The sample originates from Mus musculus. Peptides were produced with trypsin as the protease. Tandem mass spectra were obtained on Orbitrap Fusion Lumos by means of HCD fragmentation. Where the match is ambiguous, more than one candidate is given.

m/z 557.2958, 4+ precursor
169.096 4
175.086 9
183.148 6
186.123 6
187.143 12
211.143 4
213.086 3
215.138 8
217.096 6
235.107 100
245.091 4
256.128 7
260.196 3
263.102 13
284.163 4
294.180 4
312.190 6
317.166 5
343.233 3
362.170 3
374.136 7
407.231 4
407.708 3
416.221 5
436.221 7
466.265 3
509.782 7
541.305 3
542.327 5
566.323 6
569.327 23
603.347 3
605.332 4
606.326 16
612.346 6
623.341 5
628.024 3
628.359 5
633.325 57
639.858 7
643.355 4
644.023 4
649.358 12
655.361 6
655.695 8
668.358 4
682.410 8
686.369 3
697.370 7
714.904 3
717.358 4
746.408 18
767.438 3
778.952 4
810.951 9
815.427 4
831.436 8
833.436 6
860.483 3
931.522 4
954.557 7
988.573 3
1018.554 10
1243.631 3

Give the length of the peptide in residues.
18 residues in total.

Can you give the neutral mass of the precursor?
(m/z − 1.00728) × 4 = 2225.154 Da.

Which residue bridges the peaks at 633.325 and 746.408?
The gap amounts to 113.083; the matching residue is leucine or isoleucine (L/I) at residue mass 113.084.

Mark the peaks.
y2 +LK at 260.196 | y3 +M[Oxidation] at 407.231 | y5 +PE at 633.325 | y5 2+ at 317.166 | y6 +L at 746.408 | y7 +K[Carbamidomethyl] at 931.522 | y7 2+ at 466.265 | y8 +S at 1018.554 | y8 2+ at 509.782 | y9 2+ +L at 566.323 | y10 2+ +F at 639.858 | y11 2+ +D at 697.370 | y13 2+ +KV at 810.951 | y15 3+ +TL at 612.346 | y16 3+ +E at 655.361 | b2 +DF at 263.102 | b7 at 833.436 | y3-CH4SO at 343.233 | y5-CH4SO at 569.327 | y6-CH4SO at 682.410 | y8-CH4SO at 954.557 | y13-CH4SO 2+ at 778.952 | b2-H2O at 245.091 | b3-H2O at 374.136 | b7-H2O at 815.427 | a2 at 235.107 | internal LP-CO at 183.148 | internal TL-CO at 187.143 | internal LP at 211.143 | internal TL at 215.138 | internal VDF at 362.170 | y16 3+ isotope at 655.695

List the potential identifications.
DFETLKVDFLSK[Carbamidomethyl]LPEM[Oxidation]LK, 0.90

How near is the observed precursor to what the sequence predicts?
The theoretical value, m/z 557.2986, yields a relative error of -5.1 ppm.

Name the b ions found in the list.
b2 and b7.

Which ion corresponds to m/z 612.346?
Ion: y15 3+. m/z: 612.346. Corresponds to the last 15 residues (TLKVDFLSKLPEMLK), charge 3+.

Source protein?
Glutathione S-transferase class-mu 26 kDa isozyme (P08515, Schistosoma japonicum), residues 114 to 131.